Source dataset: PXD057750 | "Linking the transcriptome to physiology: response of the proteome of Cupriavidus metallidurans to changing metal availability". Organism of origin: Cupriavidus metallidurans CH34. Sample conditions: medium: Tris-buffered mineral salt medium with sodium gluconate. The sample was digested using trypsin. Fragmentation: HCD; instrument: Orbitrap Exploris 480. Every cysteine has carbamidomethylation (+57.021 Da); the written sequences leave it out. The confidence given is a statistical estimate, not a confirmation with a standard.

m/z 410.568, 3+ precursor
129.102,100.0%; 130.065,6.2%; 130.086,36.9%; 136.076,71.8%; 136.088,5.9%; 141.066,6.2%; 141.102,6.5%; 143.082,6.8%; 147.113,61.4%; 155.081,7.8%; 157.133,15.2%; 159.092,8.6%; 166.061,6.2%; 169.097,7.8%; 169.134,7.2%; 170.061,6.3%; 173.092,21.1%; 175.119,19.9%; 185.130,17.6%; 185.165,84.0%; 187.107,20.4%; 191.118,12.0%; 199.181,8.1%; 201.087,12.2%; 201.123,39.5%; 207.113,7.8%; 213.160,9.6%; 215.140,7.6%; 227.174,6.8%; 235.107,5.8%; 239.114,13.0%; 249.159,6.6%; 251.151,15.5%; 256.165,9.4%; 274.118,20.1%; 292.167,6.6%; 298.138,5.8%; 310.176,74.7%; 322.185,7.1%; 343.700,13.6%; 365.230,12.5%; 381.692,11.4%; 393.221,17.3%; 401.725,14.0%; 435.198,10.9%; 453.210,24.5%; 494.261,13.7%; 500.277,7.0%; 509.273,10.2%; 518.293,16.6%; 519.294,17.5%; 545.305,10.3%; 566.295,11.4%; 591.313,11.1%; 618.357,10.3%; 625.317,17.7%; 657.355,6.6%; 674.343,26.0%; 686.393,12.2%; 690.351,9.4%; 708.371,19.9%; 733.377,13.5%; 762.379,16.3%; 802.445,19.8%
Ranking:
* VIAALHTVDYK - 99%
PTMs: none | Calculated mass: 1228.6816 Da | Share of listed intensity explained: 49% | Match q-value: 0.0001 | From protein: Aminoglycoside phosphotransferase (Rmet_0972, Q1LPR8) | Precursor neutral mass: 1228.682 Da | Residues whose order the peaks leave open: V1-I2, A3-L5, T7-D9
Labelled peaks: y1-18 (129.102); y1-17 (130.086); imm. Y (136.076); y1 (147.113); a2 (185.165); b2 (213.160); internal IAA (256.165); y2-18 (292.167); y2 (310.176); internal ALH (322.185); y6(2+) (381.692); internal AALH (393.221); internal HTVD (453.210); y9(2+) (509.273); y5 (625.317); y6 (762.379)